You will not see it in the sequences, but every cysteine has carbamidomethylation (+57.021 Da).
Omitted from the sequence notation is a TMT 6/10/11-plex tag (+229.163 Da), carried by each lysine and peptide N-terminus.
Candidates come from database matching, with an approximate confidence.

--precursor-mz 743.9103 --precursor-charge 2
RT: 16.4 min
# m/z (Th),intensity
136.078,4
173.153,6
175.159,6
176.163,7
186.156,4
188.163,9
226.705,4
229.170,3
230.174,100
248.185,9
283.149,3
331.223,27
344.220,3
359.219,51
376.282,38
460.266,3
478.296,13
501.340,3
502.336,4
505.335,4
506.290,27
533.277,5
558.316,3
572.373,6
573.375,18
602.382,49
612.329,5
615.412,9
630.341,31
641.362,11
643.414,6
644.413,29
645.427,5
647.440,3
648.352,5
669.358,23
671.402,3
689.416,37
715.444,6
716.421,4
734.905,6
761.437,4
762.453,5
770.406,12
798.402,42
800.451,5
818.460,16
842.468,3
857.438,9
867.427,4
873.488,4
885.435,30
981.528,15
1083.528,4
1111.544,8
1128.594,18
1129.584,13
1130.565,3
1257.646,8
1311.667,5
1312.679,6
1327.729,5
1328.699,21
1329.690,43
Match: EFYESPEK
Est. probability: 99%
Mods: only the fixed ones | Formula: C63[13C]8H105N11[15N]2O21 | Calculated monoisotopic mass: 1485.7757 Da | Matched intensity: 64% | Residues whose order the peaks leave open: P6-E7
Labelled peaks: 376.282 y1, 602.382 y3, 689.416 y4, 818.460 y5, 981.528 y6, 1128.594 y7, 359.219 b1, 506.290 b2, 669.358 b3, 798.402 b4, 885.435 b5, 1111.544 b7, 671.402 y4-H2O, 800.451 y5-H2O, 867.427 b5-H2O, 331.223 a1, 478.296 a2, 641.362 a3, 770.406 a4, 857.438 a5, 1083.528 a7, 734.905 precursor-H2O²⁺, 136.078 immonium Y, 230.174 whole tag, 1129.584 y7 isotope

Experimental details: This sample is of Arabidopsis thaliana origin. The sample: material: whole seedlings. Proteins were cut into peptides with trypsin. Fragmentation was carried out by HCD, with Q Exactive as the instrument.